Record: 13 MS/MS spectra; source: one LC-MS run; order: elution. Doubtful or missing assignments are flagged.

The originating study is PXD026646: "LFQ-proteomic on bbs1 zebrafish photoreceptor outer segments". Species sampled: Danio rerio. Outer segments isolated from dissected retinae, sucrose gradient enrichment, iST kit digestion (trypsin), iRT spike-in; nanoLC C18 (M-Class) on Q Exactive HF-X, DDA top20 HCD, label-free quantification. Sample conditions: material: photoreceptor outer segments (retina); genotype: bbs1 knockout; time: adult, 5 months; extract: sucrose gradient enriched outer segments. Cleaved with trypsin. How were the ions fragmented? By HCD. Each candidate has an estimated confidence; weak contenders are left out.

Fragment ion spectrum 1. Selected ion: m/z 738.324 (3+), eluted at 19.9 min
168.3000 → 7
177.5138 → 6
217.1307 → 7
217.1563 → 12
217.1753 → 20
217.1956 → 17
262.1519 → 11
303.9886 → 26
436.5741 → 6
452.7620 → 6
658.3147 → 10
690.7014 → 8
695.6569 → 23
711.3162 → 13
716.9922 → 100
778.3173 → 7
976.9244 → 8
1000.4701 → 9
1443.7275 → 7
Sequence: LRGTDDVGADM(ox)QEM(ox)RDESR
Assignment confidence: 0.60
Alternative assignments: none of these - 0.40
Interpreted peaks:
  262.1519 y2
  658.3147 b6
  716.9922 precursor-CH4SO³⁺
  778.3173 y13²⁺
  1000.4701 b10

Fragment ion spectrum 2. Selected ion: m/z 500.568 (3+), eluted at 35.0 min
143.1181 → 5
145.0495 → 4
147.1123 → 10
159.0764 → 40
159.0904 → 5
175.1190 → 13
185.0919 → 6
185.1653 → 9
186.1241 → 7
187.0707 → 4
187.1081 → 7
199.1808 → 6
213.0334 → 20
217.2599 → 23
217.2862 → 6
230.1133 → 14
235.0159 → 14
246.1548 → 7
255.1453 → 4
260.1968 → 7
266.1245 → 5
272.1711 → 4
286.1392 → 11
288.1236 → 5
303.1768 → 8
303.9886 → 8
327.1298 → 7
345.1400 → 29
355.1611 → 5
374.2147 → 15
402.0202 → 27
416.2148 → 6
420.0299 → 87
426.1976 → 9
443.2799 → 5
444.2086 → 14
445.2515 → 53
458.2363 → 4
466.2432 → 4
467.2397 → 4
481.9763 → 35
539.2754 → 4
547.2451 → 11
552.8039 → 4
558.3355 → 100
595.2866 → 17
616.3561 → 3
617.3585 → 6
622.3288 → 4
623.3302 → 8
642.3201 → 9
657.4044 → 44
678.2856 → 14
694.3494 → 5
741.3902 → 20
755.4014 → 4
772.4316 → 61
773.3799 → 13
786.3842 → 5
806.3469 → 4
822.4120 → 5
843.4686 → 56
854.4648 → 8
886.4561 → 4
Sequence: HQSLEVQMEDGAR
Assignment confidence: 0.90
Alternative assignments: none found
Matched intensity: 11%
Cleavages seen: 9 of 12
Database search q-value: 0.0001
From protein: Long-chain-fatty-acid--CoA ligase 6 (acsl6, A0AC58IBQ5)
Interpreted peaks:
  175.1190 y1
  246.1548 y2
  266.1245 b2
  303.1768 y3
  444.2086 y8-H2O²⁺
  466.2432 b4
  547.2451 y5
  595.2866 b5
  678.2856 y6
  694.3494 b6
  806.3469 y7
  822.4120 b7

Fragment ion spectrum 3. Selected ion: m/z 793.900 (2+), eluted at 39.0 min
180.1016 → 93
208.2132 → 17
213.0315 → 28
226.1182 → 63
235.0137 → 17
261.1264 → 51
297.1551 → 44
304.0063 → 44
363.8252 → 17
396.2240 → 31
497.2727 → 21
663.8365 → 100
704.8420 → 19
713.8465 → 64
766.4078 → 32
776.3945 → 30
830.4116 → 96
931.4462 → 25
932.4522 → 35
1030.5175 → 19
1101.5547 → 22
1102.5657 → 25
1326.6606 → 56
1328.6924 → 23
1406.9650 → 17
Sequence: LM(ox)PQAVTPGGPVEM(ox)K
Assignment confidence: 0.90
Alternative assignments: none found
Matched intensity: 53%
Cleavages seen: 5 of 14
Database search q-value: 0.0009
From protein: Mitochondrial glutamate carrier 1 (slc25a22a, A0AC58IWX0)
Interpreted peaks:
  261.1264 b2
  297.1551 internal PQA
  396.2240 internal PQAV
  497.2727 internal PQAVT
  663.8365 y13²⁺
  766.4078 y8-CH4SO
  830.4116 y8
  931.4462 y9
  1030.5175 y10
  1101.5547 y11
  1102.5657 y11+i
  1326.6606 y13

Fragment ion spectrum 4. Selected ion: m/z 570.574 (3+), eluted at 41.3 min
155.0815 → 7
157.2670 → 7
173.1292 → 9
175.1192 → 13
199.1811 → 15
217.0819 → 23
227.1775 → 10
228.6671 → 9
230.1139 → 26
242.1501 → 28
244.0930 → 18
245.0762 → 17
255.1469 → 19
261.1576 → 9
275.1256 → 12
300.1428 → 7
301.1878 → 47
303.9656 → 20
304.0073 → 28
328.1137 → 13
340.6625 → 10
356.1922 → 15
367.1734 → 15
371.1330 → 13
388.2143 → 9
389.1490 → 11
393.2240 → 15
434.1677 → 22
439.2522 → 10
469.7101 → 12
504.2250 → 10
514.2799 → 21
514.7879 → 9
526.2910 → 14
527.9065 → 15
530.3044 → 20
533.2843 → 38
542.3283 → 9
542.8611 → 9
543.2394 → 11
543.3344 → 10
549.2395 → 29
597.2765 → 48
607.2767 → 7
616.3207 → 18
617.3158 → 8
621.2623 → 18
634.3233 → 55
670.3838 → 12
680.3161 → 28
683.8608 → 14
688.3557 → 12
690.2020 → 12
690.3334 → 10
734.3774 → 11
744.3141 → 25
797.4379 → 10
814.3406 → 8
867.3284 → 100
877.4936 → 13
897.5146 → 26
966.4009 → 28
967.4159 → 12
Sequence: YGREDMDVM(ox)GM(ox)AFR
Assignment confidence: 0.90
Alternative assignments: none found
Matched intensity: 32%
Cleavages seen: 6 of 13
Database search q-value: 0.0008
From protein: S-arrestin (sagb, Q4V8R0)
Interpreted peaks:
  175.1192 y1
  393.2240 y3
  434.1677 b7²⁺
  533.2843 y5-CH4SO
  549.2395 precursor-CH4SO³⁺
  597.2765 y5
  621.2623 b5
  680.3161 y6-CH4SO
  744.3141 y6
  867.3284 b7
  966.4009 b8

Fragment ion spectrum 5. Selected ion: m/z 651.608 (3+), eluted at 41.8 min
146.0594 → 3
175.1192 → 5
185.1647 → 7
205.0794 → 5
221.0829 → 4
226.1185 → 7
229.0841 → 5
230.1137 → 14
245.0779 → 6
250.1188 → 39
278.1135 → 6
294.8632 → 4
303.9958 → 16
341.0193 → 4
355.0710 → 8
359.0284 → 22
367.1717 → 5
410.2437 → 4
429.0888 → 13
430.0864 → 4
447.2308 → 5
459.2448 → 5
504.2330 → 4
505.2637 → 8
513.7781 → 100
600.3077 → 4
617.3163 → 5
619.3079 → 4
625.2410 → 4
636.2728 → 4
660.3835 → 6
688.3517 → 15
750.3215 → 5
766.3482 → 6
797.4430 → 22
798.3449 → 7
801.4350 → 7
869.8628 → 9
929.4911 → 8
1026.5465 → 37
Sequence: (ac)-ADESDMRNELNDM(ox)QAR
Assignment confidence: 0.90
Alternative assignments: none found
Matched intensity: 8%
Cleavages seen: 5 of 15
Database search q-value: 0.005
From protein: Synaptosomal-associated protein 25-B (snap25b, Q6PC54)
Interpreted peaks:
  175.1192 y1
  229.0841 b2
  504.2330 y4-NH3
  636.2728 y5
  750.3215 y6
  766.3482 y13-CH4SO²⁺
  798.3449 y13²⁺

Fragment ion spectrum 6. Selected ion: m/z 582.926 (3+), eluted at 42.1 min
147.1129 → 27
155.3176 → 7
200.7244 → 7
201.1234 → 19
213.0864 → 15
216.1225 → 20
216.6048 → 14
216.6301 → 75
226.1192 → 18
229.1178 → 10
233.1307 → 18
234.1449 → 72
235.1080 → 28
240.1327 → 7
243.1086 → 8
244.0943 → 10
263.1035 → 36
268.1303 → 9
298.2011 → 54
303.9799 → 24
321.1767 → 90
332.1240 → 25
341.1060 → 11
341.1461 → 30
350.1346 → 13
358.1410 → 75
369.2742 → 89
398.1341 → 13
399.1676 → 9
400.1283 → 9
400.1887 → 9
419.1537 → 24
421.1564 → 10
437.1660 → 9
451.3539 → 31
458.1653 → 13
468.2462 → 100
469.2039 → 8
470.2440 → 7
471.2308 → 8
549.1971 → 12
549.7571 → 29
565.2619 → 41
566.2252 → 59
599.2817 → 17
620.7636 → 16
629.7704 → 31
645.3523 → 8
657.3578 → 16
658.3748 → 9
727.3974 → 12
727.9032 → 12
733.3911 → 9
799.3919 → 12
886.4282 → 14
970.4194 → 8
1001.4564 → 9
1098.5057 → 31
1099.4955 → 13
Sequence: EVM(ox)IC(cam)PDSSLEDAHK
Assignment confidence: 0.99
Alternative assignments: none found
Matched intensity: 22%
Cleavages seen: 9 of 14
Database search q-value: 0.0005
From protein: Parkinson disease protein 7 homolog (park7, Q5XJ36)
Interpreted peaks:
  147.1129 y1
  201.1234 a2
  229.1178 b2
  358.1410 b3-H2O
  421.1564 internal M(ox)IC(cam)
  470.2440 y4
  471.2308 b4-H2O
  549.7571 y10²⁺
  599.2817 y5
  620.7636 y11-H2O²⁺
  629.7704 y11²⁺
  799.3919 y7
  886.4282 y8
  1001.4564 y9
  1098.5057 y10

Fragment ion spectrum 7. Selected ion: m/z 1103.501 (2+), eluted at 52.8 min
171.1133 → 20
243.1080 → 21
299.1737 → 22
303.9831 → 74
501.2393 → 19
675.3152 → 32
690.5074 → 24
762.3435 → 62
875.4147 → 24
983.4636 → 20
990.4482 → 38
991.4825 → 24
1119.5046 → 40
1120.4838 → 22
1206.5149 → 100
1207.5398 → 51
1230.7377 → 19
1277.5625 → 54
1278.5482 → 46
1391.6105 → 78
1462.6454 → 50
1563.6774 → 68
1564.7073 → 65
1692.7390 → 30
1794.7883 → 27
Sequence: GLQNTETANASEDLSSSYYR
Assignment confidence: 0.99
Alternative assignments: none found
Matched intensity: 64%
Cleavages seen: 14 of 19
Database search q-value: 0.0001
From protein: Receptor for retinol uptake stra6 (stra6, F1RAX4)
Interpreted peaks:
  171.1133 b2
  243.1080 internal QN
  299.1737 b3
  501.2393 y3
  675.3152 y5
  762.3435 y6
  875.4147 y7
  990.4482 y8
  1119.5046 y9
  1206.5149 y10
  1277.5625 y11
  1391.6105 y12
  1462.6454 y13
  1563.6774 y14
  1692.7390 y15

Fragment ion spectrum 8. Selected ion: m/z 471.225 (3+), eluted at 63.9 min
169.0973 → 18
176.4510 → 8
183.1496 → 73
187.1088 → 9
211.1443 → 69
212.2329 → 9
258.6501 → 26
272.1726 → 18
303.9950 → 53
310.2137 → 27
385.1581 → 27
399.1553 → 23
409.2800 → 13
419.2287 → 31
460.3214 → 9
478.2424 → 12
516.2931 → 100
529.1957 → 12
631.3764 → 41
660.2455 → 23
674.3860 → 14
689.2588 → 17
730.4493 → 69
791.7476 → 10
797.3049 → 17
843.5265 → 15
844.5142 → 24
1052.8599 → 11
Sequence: DEHFMHVPFPR
Assignment confidence: 0.99
Alternative assignments: none found
Matched intensity: 27%
Cleavages seen: 4 of 10
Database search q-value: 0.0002
From protein: Arginase (arg2, Q6PH54)
Interpreted peaks:
  258.6501 y4²⁺
  272.1726 y2
  399.1553 b6²⁺
  516.2931 y4
  660.2455 b5
  797.3049 b6

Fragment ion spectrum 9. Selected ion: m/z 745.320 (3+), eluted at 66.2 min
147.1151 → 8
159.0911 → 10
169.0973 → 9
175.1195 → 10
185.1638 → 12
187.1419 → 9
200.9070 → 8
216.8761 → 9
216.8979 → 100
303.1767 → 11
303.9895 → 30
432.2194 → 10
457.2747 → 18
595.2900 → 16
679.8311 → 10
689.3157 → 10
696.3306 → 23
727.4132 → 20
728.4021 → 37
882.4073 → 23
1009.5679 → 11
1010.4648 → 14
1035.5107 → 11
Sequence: AMNDLEDSYGQQWTYEQR
Assignment confidence: 0.85
Alternative assignments: none of these - 0.15
Matched intensity: 28%
Cleavages seen: 7 of 17
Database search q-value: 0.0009
From protein: Sodium/potassium-transporting ATPase subunit alpha (atp1a3b, Q4KMK4)
Interpreted peaks:
  159.0911 imm(W)
  175.1195 y1
  303.1767 y2
  432.2194 y3
  595.2900 y4
  696.3306 y5
  882.4073 y6
  1010.4648 y7

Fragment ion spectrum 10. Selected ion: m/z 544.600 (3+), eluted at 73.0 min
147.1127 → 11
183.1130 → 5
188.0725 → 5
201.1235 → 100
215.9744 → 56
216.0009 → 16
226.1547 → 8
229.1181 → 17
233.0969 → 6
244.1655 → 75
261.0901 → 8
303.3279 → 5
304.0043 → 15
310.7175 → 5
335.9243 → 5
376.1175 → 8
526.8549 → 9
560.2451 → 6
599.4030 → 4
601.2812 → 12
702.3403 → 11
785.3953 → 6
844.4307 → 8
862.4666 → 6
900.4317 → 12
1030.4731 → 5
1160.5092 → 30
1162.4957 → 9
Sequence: DIMEDAIEDKLDPK
Assignment confidence: 0.90
Alternative assignments: none found
Matched intensity: 59%
Cleavages seen: 4 of 13
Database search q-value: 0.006
From protein: Syntaxin-binding protein 1 (stxbp1b, A2BGE0)
Interpreted peaks:
  147.1127 y1
  201.1235 a2
  226.1547 y2-H2O
  229.1181 b2
  233.0969 internal ME-CO
  244.1655 y2
  261.0901 internal ME
  376.1175 internal MED
  702.3403 y12²⁺
  1160.5092 b10

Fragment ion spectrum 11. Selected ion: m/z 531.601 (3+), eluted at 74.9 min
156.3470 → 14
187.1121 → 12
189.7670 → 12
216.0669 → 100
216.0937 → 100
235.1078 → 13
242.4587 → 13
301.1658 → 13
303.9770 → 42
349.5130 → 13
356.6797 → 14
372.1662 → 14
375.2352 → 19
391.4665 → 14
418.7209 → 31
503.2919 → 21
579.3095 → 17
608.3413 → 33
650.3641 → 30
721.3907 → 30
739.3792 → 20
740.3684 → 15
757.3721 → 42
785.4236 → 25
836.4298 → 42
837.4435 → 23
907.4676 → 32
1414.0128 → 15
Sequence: NSSFHIAPMTFNVK
Assignment confidence: 0.90
Alternative assignments: none found
Matched intensity: 30%
Cleavages seen: 5 of 13
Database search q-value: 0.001
From protein: Caveolae-associated protein 2a isoform X1 (cavin2a, A0AC58GDR8)
Interpreted peaks:
  372.1662 internal SFH
  418.7209 y7²⁺
  579.3095 y10²⁺
  608.3413 y5
  739.3792 y6
  757.3721 b7
  836.4298 y7
  907.4676 y8

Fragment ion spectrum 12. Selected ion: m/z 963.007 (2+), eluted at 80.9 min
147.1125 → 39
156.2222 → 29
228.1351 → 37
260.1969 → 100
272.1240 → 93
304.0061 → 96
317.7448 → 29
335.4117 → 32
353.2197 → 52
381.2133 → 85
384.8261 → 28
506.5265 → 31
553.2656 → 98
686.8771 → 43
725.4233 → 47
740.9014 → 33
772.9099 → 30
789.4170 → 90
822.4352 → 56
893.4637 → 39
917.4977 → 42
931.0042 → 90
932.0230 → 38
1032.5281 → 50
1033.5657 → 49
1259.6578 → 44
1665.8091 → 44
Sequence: (pyro)-QAVVGDINIDKPGM(ox)IDLK
Assignment confidence: 0.99
Alternative assignments: none found
Matched intensity: 74%
Cleavages seen: 9 of 17
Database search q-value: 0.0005
From protein: Acbd7 protein (acbd7, Q4V8S5)
Interpreted peaks:
  147.1125 y1
  228.1351 internal IN
  260.1969 y2
  272.1240 internal VGD
  353.2197 a4
  381.2133 b4
  553.2656 b6
  686.8771 y12²⁺
  740.9014 y14-CH4SO²⁺
  772.9099 y14²⁺
  789.4170 y7
  822.4352 y15²⁺
  893.4637 b9
  917.4977 y8
  931.0042 precursor-CH4SO²⁺
  1032.5281 y9
  1259.6578 y11
  1665.8091 b16

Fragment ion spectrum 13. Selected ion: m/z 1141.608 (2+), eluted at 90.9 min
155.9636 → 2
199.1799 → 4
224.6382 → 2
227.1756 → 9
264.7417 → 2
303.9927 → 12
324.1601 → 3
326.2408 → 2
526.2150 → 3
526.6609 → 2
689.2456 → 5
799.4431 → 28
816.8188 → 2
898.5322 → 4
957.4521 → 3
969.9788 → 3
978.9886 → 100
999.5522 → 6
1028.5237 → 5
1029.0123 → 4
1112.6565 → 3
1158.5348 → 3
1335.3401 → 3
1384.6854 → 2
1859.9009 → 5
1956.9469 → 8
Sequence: IIVPPESDSMTLTVPGANLTAR
Assignment confidence: 0.90
Alternative assignments: none found
Matched intensity: 80%
Cleavages seen: 7 of 21
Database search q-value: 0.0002
From protein: Uncharacterized protein cngb1a isoform X1 (cngb1a, A0A8M3AS70)
Interpreted peaks:
  199.1799 a2
  227.1756 b2
  326.2408 b3
  526.2150 internal PPESD
  799.4431 y8
  969.9788 y19-H2O²⁺
  978.9886 y19²⁺
  999.5522 y10
  1028.5237 y20²⁺
  1112.6565 y11
  1384.6854 b13
  1859.9009 y18
  1956.9469 y19